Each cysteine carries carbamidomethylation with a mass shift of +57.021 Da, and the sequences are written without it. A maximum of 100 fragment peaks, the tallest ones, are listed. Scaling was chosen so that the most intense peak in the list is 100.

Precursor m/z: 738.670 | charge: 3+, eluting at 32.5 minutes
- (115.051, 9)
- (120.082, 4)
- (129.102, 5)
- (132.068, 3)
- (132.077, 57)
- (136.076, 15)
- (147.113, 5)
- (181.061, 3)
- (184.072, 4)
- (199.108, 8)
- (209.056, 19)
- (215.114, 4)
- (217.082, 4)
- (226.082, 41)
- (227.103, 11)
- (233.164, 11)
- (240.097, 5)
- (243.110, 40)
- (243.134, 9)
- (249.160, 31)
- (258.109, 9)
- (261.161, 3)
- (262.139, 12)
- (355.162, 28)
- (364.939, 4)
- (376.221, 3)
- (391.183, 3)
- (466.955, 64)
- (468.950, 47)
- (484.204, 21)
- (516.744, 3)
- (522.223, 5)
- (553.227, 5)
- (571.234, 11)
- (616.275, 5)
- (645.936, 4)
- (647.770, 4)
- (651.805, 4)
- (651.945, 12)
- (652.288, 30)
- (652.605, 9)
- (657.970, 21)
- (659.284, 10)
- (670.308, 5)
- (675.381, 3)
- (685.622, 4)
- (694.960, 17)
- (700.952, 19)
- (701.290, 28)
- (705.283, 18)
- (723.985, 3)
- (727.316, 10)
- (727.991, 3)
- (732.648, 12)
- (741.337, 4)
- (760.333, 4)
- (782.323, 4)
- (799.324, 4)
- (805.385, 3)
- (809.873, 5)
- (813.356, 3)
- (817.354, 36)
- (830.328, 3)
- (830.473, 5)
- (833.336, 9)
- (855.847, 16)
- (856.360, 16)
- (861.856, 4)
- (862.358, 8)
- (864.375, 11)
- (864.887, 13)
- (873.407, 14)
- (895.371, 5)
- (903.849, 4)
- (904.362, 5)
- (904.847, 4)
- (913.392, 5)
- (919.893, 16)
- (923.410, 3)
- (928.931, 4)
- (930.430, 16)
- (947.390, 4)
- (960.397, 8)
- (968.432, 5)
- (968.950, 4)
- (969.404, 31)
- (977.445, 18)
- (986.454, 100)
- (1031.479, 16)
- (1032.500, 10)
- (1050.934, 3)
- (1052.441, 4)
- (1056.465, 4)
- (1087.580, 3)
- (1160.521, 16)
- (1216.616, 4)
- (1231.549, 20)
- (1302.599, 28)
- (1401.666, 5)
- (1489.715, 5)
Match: NQPEQESVAAETLGTHMEDK (prob. 99%)
Theoretical neutral mass: 2212.9906 Da
Matched intensity: 42%
Protein: Fc receptor-like protein 1 (FCRL1, Q96LA6)
Order taken from the database: N1-Q2, P3-E4, Q5-S7
Fragment assignments:
| m/z | ion |
|---|---|
| 147.113 | y1 |
| 262.139 | y2 |
| 391.183 | y3 |
| 522.223 | y4 |
| 659.284 | y5 |
| 760.333 | y6 |
| 817.354 | y7 |
| 930.430 | y8 |
| 1031.479 | y9 |
| 1160.521 | y10 |
| 1231.549 | y11 |
| 616.275 | y11++ |
| 1302.599 | y12 |
| 651.805 | y12++ |
| 1401.666 | y13 |
| 873.407 | y16++ |
| 986.454 | y18++ |
| 657.970 | y18+++ |
| 243.110 | b2 |
| 129.102 | y1-H2O |
| 864.887 | y16-NH3++ |
| 928.931 | y17-H2O++ |
| 977.445 | y18-H2O++ |
| 226.082 | b2-NH3 |
| 895.371 | b8-NH3 |
| 968.432 | b18-NH3++ |
| 215.114 | a2 |
| 355.162 | int QPE |
| 484.204 | int PEQE |
| 571.234 | int PEQES |
| 670.308 | int PEQESV |

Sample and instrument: The sample was sourced from Homo sapiens. Frag. method: HCD.